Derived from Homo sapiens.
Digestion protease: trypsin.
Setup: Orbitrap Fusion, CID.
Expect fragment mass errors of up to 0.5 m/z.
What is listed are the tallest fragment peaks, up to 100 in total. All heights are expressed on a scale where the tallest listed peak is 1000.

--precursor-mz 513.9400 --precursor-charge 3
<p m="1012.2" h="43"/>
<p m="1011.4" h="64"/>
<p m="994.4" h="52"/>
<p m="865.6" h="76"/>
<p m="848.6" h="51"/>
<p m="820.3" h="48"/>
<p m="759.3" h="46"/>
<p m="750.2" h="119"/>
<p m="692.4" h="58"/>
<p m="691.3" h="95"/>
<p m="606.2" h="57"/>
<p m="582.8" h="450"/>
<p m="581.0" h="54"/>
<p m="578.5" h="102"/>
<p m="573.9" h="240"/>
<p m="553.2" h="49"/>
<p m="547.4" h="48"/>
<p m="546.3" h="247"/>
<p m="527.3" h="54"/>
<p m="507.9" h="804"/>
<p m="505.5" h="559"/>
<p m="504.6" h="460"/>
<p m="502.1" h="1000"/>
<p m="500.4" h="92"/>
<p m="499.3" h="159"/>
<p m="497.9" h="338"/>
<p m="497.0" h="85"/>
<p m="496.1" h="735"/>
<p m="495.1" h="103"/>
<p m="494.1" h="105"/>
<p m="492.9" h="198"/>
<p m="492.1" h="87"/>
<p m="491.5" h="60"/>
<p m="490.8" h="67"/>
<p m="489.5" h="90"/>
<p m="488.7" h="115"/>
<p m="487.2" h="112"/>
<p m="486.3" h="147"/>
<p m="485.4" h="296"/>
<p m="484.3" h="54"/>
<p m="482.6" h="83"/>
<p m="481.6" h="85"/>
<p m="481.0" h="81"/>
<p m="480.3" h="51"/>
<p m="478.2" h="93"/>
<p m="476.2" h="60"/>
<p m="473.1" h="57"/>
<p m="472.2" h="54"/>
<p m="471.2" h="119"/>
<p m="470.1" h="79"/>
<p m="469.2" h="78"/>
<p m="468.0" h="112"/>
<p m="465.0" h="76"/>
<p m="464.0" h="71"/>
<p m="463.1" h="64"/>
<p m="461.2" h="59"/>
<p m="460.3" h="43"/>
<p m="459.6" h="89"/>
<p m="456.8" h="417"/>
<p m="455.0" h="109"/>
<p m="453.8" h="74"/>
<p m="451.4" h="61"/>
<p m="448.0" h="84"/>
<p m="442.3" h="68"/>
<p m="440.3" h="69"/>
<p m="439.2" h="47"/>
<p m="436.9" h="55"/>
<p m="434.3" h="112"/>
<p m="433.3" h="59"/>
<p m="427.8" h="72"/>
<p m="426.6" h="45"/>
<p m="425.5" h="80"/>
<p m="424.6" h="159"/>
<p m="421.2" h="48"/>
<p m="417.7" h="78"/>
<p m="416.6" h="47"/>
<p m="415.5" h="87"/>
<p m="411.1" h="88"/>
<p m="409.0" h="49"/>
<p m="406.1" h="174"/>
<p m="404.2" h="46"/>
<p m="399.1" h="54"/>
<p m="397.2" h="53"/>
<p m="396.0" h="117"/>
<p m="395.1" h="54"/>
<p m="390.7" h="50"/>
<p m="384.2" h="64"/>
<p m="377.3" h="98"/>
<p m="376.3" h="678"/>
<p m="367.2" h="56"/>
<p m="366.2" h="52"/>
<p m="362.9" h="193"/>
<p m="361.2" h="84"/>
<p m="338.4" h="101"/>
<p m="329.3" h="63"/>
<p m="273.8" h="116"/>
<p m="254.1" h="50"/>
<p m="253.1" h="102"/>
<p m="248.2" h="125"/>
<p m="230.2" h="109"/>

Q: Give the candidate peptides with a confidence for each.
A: (tmt)-FNDGSDEK(ac)K(tmt), probability 99%

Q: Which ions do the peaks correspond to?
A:
- 273.8: y2++
- 338.4: y3++
- 376.3: y1
- 396.0: y4++
- 439.2: y5++
- 468.0: y6++
- 488.7: b7-H2O++
- 497.9: b7++
- 507.9: p-H2O+++
- 546.3: y2
- 547.4: y2 iso1
- 606.2: b3
- 750.2: b5
- 994.4: b7

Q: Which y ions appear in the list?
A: y1, y2, y3, y4, y5 and y6.